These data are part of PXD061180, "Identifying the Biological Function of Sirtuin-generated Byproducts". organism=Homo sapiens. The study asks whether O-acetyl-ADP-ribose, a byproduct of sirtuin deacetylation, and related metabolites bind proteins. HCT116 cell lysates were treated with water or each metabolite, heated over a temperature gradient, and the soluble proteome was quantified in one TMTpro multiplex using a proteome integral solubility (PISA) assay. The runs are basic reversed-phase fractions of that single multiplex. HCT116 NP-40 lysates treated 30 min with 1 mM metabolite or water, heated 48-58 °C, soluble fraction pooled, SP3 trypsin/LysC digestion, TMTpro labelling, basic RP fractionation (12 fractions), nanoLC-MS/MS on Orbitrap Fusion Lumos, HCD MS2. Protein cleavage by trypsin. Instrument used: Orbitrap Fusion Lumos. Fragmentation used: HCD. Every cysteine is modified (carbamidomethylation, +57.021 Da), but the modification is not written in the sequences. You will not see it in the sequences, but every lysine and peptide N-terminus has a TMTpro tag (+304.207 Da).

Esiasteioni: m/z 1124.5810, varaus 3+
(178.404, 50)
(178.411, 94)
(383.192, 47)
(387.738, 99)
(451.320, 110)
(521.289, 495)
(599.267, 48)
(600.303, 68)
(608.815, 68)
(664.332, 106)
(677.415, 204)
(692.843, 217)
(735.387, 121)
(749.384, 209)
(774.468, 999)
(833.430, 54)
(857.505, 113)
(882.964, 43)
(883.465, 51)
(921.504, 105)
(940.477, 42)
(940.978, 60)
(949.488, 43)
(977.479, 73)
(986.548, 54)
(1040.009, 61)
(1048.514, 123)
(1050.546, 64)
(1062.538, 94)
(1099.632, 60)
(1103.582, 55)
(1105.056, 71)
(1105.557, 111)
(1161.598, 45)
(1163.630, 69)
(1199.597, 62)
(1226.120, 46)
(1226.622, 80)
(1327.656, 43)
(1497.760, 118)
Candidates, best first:
#1 TDPGTATNHQGLPAVDSEILEM[Oxidation]PPEK	very strong
Modified residues: oxidation on M22; Formula: C133[13C]14H237N33[15N]4O50S; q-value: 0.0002; Source protein: UBX domain-containing protein 7 (UBXN7, O94888); Location: 373-398; Observed mass: 3370.721 Da; Residues whose order the peaks leave open: T1-D2, P3-N8, P13-A14, S17-E18, P24-E25
Fragment ions: 383.19: PAVD internal; 387.74: y4++; 451.32: y1+; 521.29: b2+; 599.27: PAVDSE internal; 600.30: b9++; 664.33: b10++; 677.42: y3+; 692.84: b11++; 749.38: b12++; 774.47: y4+; 833.43: b14++; 857.51: y5-CH4SO+; 882.96: b15++; 883.47: b15++ 13C; 921.50: y5+; 940.48: b16++; 940.98: b16++ 13C; 986.55: y6-CH4SO+; 1040.01: b18-NH3++; 1048.51: b18++; 1050.55: y6+; 1062.54: b8+; 1099.63: y7-CH4SO+; 1105.06: b19++; 1105.56: b19++ 13C; 1161.60: b20++; 1163.63: y7+; 1199.60: b9+; 1226.12: b21++; 1226.62: b21++ 13C; 1327.66: b10+; 1497.76: b12+